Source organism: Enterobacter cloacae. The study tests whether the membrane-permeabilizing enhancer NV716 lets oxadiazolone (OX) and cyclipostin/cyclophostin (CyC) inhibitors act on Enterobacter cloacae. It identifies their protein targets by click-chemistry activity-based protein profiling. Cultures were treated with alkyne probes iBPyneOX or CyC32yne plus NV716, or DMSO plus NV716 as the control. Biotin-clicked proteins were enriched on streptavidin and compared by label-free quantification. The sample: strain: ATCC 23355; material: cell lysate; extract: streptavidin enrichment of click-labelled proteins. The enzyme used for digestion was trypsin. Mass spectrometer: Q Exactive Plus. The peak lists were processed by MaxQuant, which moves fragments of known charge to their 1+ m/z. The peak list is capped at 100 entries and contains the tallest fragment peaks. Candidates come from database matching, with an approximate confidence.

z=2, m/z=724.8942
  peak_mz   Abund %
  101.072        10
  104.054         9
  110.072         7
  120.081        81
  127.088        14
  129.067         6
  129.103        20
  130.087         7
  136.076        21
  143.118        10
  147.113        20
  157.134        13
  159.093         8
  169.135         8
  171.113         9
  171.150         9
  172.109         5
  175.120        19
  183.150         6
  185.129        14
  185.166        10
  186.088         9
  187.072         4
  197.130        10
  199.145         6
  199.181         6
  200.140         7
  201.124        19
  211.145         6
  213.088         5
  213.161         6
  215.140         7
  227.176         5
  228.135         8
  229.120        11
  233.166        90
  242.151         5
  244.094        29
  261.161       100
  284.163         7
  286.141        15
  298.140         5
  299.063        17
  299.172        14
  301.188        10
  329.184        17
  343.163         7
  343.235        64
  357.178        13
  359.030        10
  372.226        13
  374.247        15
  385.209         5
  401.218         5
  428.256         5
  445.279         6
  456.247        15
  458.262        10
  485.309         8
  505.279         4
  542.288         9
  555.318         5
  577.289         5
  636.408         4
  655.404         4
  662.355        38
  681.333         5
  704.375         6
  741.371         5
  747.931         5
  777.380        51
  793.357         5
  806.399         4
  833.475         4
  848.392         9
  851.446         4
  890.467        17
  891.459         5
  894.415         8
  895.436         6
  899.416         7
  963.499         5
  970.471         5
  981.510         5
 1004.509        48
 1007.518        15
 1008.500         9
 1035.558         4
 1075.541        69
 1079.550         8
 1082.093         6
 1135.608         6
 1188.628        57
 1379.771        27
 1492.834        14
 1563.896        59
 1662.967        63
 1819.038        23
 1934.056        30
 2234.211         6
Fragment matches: {"120.08": "F immonium", "129.10": "y1-H2O", "130.09": "y1-NH3", "147.11": "y1", "157.13": "LA-CO internal", "169.14": "PV-CO internal", "185.13": "LA internal", "186.09": "AN internal", "197.13": "PV internal", "199.18": "LL-CO internal", "200.14": "NL-CO internal", "201.12": "LN[Deamidated]-CO internal", "213.09": "DP internal", "227.18": "LL internal", "228.14": "NL internal", "229.12": "LN[Deamidated] internal", "233.17": "a2", "261.16": "b2", "286.14": "LN[Deamidated]G internal", "299.17": "LAN internal", "343.16": "NLN[Deamidated] internal", "343.24": "y3", "374.25": "b3", "445.28": "b4", "458.26": "y4", "662.36": "y6", "777.38": "y7", "890.47": "y8", "1004.51": "y9", "1075.54": "y10", "1188.63": "y11"}
Matches:
#1 FLLANLN[Deamidated]GFDPVK, very strong, 99%
PTMs: deamidation on N7
Formula: C69H105N15O19
Monoisotopic mass: 1447.7711 Da
Mass error: +1.9 ppm
Matched intensity: 54%
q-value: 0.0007
Taxon: Enterobacter cloacae
Observed mass: 1447.774 Da